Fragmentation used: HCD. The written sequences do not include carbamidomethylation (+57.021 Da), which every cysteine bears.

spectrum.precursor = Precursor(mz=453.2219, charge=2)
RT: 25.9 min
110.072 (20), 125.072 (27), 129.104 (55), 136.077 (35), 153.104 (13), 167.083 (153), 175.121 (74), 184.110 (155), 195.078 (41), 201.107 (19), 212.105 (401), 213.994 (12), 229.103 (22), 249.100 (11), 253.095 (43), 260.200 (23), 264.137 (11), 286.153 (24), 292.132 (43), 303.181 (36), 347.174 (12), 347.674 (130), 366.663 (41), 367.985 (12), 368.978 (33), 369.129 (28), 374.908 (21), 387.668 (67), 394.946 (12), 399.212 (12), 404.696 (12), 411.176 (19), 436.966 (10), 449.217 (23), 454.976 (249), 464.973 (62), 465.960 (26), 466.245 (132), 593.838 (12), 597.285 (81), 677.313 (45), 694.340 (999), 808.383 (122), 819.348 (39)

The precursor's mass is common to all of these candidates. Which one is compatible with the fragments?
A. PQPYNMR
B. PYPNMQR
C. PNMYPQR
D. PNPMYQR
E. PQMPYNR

D, which is PNPMYQR. Totals of matched b and y ions: 4 for A, 4 for B, 7 for C, 9 for D and 3 for E.

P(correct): 99%
Matched peaks: immonium Y at 136.077, y(1) at 175.121, a(2) at 184.110, b(2)-NH3 at 195.078, int(PM-CO) at 201.107, b(2) at 212.105, int(PM) at 229.103, y(2)-NH3 at 286.153, b(3)-NH3 at 292.132, y(2) at 303.181, y(5) 2+ at 347.674, y(6) 2+ at 404.696, y(3)-NH3 at 449.217, y(3) at 466.245, y(4) at 597.285, y(5)-NH3 at 677.313, y(5) at 694.340, y(6) at 808.383